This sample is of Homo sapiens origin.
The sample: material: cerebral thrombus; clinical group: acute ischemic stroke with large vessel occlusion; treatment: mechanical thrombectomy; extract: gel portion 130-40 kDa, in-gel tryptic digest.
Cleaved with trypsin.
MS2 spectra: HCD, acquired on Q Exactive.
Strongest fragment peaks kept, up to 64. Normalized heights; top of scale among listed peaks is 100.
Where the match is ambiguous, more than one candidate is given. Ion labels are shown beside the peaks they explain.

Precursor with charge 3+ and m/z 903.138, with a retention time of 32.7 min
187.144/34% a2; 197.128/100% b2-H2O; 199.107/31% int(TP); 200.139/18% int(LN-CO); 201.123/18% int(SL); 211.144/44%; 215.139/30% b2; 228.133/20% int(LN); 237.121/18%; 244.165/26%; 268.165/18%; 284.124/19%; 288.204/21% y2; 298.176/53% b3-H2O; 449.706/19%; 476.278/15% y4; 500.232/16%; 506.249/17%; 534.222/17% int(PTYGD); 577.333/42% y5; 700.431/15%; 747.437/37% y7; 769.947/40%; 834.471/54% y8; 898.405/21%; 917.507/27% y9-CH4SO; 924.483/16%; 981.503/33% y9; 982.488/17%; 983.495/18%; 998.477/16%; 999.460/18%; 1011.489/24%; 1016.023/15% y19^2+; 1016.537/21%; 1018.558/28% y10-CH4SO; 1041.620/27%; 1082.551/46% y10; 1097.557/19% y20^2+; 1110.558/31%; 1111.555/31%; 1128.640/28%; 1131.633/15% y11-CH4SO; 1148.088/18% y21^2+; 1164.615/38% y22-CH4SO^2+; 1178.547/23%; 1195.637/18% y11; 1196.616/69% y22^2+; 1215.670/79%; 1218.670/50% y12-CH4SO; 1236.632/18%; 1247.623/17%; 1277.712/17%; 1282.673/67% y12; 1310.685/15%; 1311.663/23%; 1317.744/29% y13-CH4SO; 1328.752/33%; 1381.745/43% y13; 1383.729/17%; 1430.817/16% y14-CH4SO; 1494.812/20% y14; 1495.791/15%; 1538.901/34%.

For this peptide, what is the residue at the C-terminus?
Arginine, symbol R.

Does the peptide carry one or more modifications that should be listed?
Reportable modification: yes; oxidation on M17.

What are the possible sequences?
  LTTPTYGDLNHLVSLTM[Oxidation]SGITTSLR (confidence 99%)